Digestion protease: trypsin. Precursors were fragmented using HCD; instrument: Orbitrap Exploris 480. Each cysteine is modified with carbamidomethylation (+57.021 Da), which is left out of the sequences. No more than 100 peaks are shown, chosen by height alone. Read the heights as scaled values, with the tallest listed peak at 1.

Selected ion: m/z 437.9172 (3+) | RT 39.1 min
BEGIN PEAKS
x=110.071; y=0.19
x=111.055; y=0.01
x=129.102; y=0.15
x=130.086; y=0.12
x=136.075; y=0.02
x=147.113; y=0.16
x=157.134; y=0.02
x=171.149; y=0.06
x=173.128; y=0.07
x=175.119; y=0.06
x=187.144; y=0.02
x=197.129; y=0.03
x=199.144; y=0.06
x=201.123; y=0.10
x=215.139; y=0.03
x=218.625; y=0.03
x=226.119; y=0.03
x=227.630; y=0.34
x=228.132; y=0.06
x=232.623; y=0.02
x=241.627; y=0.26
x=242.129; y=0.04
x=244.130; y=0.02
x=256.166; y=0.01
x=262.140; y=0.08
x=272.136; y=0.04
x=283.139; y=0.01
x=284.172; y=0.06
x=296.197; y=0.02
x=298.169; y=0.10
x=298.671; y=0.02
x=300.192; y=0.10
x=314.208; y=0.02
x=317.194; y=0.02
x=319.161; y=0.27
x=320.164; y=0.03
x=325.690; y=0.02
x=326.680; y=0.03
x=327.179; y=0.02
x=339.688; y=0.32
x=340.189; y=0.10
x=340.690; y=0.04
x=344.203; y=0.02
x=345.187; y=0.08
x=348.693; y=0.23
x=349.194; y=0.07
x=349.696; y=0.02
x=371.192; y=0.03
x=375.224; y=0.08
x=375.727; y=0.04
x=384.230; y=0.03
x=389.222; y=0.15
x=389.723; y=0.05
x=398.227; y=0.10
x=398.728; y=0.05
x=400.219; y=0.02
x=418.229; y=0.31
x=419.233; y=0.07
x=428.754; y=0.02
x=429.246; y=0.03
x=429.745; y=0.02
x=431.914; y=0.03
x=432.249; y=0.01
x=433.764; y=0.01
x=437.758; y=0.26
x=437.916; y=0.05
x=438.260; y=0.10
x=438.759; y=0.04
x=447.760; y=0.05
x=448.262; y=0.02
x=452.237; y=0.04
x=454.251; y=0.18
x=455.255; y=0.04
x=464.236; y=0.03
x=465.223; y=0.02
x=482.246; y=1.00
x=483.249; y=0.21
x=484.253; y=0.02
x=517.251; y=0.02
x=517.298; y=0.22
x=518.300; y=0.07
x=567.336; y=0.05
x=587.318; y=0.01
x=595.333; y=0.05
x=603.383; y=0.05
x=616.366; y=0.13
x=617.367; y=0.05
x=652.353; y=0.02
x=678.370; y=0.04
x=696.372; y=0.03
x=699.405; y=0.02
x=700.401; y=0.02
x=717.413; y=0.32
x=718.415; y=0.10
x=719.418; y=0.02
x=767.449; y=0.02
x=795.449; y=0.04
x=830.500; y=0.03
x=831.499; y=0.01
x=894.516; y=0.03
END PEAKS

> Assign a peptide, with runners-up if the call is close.
1. RTSHITVVVGDK (confidence 0.99)

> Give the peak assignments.
110.071: imm H, 129.102: y1-H2O, 130.086: y1-NH3, 147.113: y1, 171.149: internal-VV-CO, 173.128: internal-TV-CO, 187.144: internal-IT-CO, 197.129: internal-IT-H2O, 199.144: internal-VV, 201.123: internal-TV, 215.139: internal-IT, 232.623: b4-H2O^2, 241.627: b4^2, 242.129: b4^2+i, 244.130: y2-H2O, 256.166: internal-VVG, 262.140: y2, 296.197: internal-ITV-H2O, 298.169: b5^2, 298.671: b5^2+i, 300.192: internal-TVV, 314.208: internal-ITV, 317.194: a3, 319.161: y3, 320.164: y3+i, 339.688: b6-H2O^2, 340.189: b6-H2O^2+i, 340.690: b6-H2O^2+2i, 345.187: b3, 348.693: b6^2, 349.194: b6^2+i, 349.696: b6^2+2i, 371.192: internal-VVGD, 389.222: b7-H2O^2, 389.723: b7-H2O^2+i, 398.227: b7^2, 398.728: b7^2+i, 400.219: y4-H2O, 418.229: y4, 419.233: y4+i, 431.914: p-H2O^3, 432.249: p-H2O^3+i, 437.916: p^3, 447.760: b8^2, 448.262: b8^2+i, 454.251: a4, 455.255: a4+i, 464.236: b4-H2O, 465.223: b4-NH3, 482.246: b4, 483.249: b4+i, 484.253: b4+2i, 517.298: y5, 518.300: y5+i, 567.336: a5, 595.333: b5, 616.366: y6, 617.367: y6+i, 678.370: b6-H2O, 696.372: b6, 699.405: y7-H2O, 717.413: y7, 718.415: y7+i, 719.418: y7+2i, 767.449: a7, 795.449: b7, 830.500: y8, 831.499: y8+i, 894.516: b8

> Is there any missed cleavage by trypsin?
1: after R1.

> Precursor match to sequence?
The error is -0.7 ppm, given a calculated m/z of 437.9175.

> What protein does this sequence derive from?
Large ribosomal subunit protein uL22 (rplV, A0A857DGI9), residues 99 to 110.

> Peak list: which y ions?
y1, y2, y3, y4, y5, y6, y7 and y8.